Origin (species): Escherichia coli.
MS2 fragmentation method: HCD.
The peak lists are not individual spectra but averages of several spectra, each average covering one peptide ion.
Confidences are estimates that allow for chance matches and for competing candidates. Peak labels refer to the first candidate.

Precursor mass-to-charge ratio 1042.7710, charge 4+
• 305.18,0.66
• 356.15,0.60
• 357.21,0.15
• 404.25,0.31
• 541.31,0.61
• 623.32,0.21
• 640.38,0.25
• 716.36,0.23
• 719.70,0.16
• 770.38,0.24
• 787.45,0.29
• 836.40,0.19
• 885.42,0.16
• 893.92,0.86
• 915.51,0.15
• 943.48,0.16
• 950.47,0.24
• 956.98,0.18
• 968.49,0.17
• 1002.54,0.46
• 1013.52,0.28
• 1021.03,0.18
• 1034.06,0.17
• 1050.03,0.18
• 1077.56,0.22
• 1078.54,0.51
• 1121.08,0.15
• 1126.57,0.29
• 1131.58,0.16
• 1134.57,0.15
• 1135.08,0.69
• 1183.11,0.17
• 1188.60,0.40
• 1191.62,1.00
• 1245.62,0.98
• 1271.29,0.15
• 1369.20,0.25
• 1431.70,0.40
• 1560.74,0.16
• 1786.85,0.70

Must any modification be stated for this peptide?
No.

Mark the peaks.
305.18 -> y3 +SAK; 404.25 -> y4 +V; 541.31 -> y5 +H; 640.38 -> y6 +V; 787.45 -> y7 +F; 915.51 -> y8 +Q; 1002.54 -> y9 +S; 1131.58 -> y10 +E; 1188.60 -> y11 +G; 1245.62 -> y12 +G; 623.32 -> y12++; 1431.70 -> y13 +W; 716.36 -> y13++; 1560.74 -> y14 +E; 1786.85 -> y16 +PE; 893.92 -> y16++; 950.47 -> y17++ +L; 1271.29 -> y34+++; 357.21 -> b3 +IDK; 968.49 -> b17++; 1050.03 -> b18++ +Y; 1078.54 -> b19++ +G; 1135.08 -> b20++ +I; 1191.62 -> b21++ +L; 1369.20 -> b24++ +PEE; 836.40 -> y15-H2O++; 1126.57 -> b20-NH3++; 1183.11 -> b21-NH3++; 356.15 -> internal PEE

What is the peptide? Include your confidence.
1. IDKPEADPDRVKNELSQYGILPEEWGGESQFVHVSAK | 0.99

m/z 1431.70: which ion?
That peak, m/z 1431.70, is y13: the last 13 residues (WGGESQFVHVSAK), charge 1+.

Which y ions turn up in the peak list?
y3, y4, y5, y6, y7, y8, y9, y10, y11, y12, y13, y14, y16, y17 and y34.

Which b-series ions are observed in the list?
b3, b17, b18, b19, b20, b21 and b24.